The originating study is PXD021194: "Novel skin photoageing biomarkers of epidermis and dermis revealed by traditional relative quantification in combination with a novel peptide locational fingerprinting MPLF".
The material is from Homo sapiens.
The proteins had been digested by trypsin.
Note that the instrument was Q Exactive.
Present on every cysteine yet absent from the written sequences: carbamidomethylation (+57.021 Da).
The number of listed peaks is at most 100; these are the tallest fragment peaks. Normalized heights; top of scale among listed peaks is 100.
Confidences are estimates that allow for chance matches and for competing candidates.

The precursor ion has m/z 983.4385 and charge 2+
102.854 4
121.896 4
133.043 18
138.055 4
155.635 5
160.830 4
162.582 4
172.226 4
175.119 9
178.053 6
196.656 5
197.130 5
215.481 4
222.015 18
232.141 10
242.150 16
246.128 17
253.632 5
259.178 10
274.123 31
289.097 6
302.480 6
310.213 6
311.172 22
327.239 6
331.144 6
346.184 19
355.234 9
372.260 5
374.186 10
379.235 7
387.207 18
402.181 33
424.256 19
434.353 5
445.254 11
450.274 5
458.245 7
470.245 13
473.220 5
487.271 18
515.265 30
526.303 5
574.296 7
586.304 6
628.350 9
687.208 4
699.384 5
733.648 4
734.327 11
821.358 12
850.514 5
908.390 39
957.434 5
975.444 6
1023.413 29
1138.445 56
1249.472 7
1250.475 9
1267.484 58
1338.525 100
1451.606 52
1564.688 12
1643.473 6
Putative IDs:
1. GALCLLAEDDSSCEVNGR | near certain, 99%
Mods: only the fixed ones | Molecular formula: C77H128N24O32S2 | Calculated mass: 1964.8568 Da | Precursor mass error: +2.9 ppm | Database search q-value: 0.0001 | Protein match: CCN family member 5 (CCN5, O76076) | Residues: 88-105 | Protein's organism: Homo sapiens | Residues whose order the peaks leave open: G1-L3
Assigned peaks: [(1338.525, "y12"), (1267.484, "y11"), (1138.445, "y10"), (1451.606, "y13"), (908.390, "y8"), (402.181, "b4"), (274.123, "int. LC"), (515.265, "b5"), (1023.413, "y9"), (346.184, "y3"), (133.043, "imm. C(cam)"), (487.271, "a5"), (387.207, "int. LCL"), (246.128, "int. LC-CO"), (242.150, "b3"), (821.358, "y7"), (1564.688, "y14"), (734.327, "y6"), (445.254, "y4"), (232.141, "y2"), (374.186, "a4"), (628.350, "b6"), (175.119, "y1"), (1250.475, "y11-H2O isotope"), (1249.472, "y11-H2O"), (458.245, "int. ALCL"), (574.296, "y5"), (699.384, "b7")]